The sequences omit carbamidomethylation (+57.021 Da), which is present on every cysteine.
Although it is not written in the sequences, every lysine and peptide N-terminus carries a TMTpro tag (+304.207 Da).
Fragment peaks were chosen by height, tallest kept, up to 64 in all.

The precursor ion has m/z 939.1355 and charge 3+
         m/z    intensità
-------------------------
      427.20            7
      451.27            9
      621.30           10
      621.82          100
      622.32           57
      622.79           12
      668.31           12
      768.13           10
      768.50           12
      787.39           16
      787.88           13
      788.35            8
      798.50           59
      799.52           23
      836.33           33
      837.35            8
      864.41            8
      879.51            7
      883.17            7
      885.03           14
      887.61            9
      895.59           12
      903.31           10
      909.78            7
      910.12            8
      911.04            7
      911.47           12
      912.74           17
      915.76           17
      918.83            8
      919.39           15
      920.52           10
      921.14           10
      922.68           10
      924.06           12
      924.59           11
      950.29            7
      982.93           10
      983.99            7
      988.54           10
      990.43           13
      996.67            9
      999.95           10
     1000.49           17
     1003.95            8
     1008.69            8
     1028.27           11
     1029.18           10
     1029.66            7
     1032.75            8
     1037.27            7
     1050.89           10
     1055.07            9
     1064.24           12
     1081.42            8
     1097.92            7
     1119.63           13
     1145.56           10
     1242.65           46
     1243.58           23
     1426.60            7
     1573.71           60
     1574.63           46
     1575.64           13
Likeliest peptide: AQM[Oxidation]GQPWCFFPPSYPSYK
Est. probability: 0.90
Intensity explained: 48%
Cleavages seen: 7 of 17
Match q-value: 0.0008
Observed mass: 2814.385 Da
Peak identities:
621.82,y8++
1573.71,b10
798.50,y4
1574.63,b10 isotope
1242.65,y8
836.33,b5 or b11++
1243.58,y8 isotope
799.52,y4 isotope
1000.49,b14-H2O++
787.39,b10++
1119.63,b7
990.43,y13++
1145.56,y7
451.27,y1
918.83,b13-H2O++
1426.60,b9

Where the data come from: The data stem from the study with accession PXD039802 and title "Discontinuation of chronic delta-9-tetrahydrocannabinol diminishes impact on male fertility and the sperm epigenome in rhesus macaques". The sample derives from Macaca mulatta. Sample details: run type: fraction series; material: seminal fluid; mixed conditions: pre-THC, moderate THC, heavy THC and post-discontinuation samples plus pooled reference. The enzyme used for digestion was trypsin. The instrument was Orbitrap Fusion. MS2 resolution: low (0.5 m/z tolerance).